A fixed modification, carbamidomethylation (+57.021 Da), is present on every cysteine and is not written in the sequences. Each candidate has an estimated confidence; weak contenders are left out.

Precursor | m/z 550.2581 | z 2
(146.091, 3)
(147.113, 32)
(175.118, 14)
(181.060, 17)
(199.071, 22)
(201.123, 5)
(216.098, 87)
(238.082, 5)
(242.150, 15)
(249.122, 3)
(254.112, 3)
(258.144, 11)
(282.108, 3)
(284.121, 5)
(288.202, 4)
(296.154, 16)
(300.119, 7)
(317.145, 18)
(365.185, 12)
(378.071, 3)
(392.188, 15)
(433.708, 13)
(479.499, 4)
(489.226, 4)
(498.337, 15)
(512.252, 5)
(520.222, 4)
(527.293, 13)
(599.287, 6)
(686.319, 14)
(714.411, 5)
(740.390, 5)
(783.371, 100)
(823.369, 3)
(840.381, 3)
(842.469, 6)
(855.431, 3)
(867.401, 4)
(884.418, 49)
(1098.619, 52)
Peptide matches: {"SQTPSSFSMK": 0.99}
Modified residues: none; Monoisotopic mass: 1098.5016 Da; Precursor mass error: +0.1 ppm; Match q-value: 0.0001; From protein: Nuclear export mediator factor NEMF (CELE_Y82E9BR.18, Q9BKR5); Residues: 67-76; Species: Caenorhabditis elegans
Ion assignments:
783.371 → y7
216.098 → b2
884.418 → y8
147.113 → y1
199.071 → b2-NH3
317.145 → b3
392.188 → y7++
686.319 → y6
433.708 → y8-H2O++
365.185 → y3
300.119 → b3-NH3
599.287 → y5
512.252 → y4
867.401 → y8-NH3

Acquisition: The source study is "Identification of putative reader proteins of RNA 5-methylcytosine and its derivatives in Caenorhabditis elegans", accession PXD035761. The sample was prepared from Caenorhabditis elegans. The sample: material: whole worm lysate, RNA bait pulldown; time: gravid adult; medium: NGM plates with E. coli HB101. Cleavage enzyme: trypsin. What were the spectra measured on? Q Exactive. Charge deconvolution was applied to those fragments whose charge was readable.